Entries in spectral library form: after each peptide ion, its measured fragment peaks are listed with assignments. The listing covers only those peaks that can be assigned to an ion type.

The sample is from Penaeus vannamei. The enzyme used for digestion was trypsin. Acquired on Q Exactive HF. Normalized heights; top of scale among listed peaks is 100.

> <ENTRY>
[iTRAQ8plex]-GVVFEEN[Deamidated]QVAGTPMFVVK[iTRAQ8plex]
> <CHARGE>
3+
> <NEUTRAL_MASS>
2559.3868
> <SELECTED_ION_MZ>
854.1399
ProductMz|INTENSITY|Ion
102.055|11|Imm-E
129.066|11|internal AG
159.076|9|internal GT
171.112|12|internal VA
201.105|25|internal PM-CO
216.097|8|internal N[Deamidated]Q-CO
228.134|9|internal QV
229.099|29|internal PM
244.092|45|internal N[Deamidated]Q
277.118|11|internal FE
355.122|13|internal EN[Deamidated]Q-H2O
362.231|18|b1
373.134|13|internal EN[Deamidated]Q
376.167|25|internal PMF
433.311|11|a2
451.315|100|y1
461.300|55|b2
475.239|16|internal PMFV
512.811|15|y6^2+
532.377|8|a3
550.384|66|y2
560.369|76|b3
649.452|30|y3
707.444|33|b4
796.524|28|y4
836.481|43|b5
965.523|48|b6
1024.616|47|y6
1080.551|20|b7
1182.678|10|y8
1208.606|33|b8
1307.680|11|b9
$$$$
Certainty: 98%

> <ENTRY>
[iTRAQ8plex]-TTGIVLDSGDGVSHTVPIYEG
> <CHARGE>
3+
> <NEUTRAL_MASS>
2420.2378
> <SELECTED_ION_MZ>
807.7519
ProductMz|INTENSITY|Ion
102.055|11|Imm-E
110.071|49|Imm-H
136.076|100|Imm-Y
157.097|8|internal GV
183.149|38|internal PI-CO
187.071|62|y2-H2O
205.082|13|y2
211.144|32|internal PI
265.118|28|internal YE-CO
293.113|44|internal YE
368.145|18|y3
374.206|15|internal PIY
406.256|10|b1
503.253|8|internal PIYE
564.324|13|b3
578.281|19|y5
677.413|33|b4
776.481|24|b5
813.422|11|b14-H2O^2+
822.425|15|b14^2+
863.948|43|b15-H2O^2+
872.954|25|b15^2+
913.484|27|b16-H2O^2+
922.491|20|b16^2+
1004.586|14|b7
1263.660|8|b10
1419.768|8|b12
$$$$
Certainty: 99%

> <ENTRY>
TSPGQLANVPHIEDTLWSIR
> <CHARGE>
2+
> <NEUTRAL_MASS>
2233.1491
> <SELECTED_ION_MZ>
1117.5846
ProductMz|INTENSITY|Ion
101.072|4|Imm-Q
110.072|5|Imm-H
155.082|4|internal PG
159.092|4|Imm-W
175.119|11|y1
186.088|5|internal GQ
235.118|12|internal PH
283.140|56|internal PGQ
299.172|6|internal GQL
348.203|3|internal PHI
370.171|4|internal SPGQ
375.235|8|y3
396.223|19|internal PGQL
467.260|12|internal PGQLA
471.218|3|b5
561.313|6|y4
567.287|3|b6-NH3
581.302|17|internal PGQLAN
635.342|5|y10^2+
674.397|4|y5
683.860|4|y11^2+
775.447|30|y6
868.460|3|b9
872.478|4|y7-H2O
890.484|7|y7
1019.510|11|y8
1023.535|6|y18^2+
1132.609|9|y9
1269.662|5|y10
1349.695|5|y11-NH3
1366.712|100|y11
1465.786|6|y12
1466.785|7|y12 13C
1579.822|9|y13
1650.868|10|y14
1763.942|4|y15
$$$$
Certainty: 99%

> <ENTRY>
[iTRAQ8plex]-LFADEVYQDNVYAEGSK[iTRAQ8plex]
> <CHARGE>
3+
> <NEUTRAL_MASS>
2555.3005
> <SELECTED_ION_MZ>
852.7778
ProductMz|INTENSITY|Ion
102.055|8|Imm-E
136.076|100|Imm-Y
207.113|8|internal YA-CO
229.116|8|internal EV
230.077|10|internal DN
235.109|9|internal YA
244.092|11|internal QD
292.129|22|internal YQ
358.134|10|internal QDN
407.154|19|internal YQD
418.294|42|b1
451.315|49|y1
521.197|8|internal YQDN
538.347|17|y2
565.360|24|b2
595.370|45|y3
636.405|13|b3
706.402|9|y4-H2O
724.413|24|y4
751.429|19|b4
795.452|40|y5
880.468|47|b5
958.514|41|y6
979.539|71|b6
1142.604|23|b7
1270.664|7|b8
$$$$
Certainty: 99%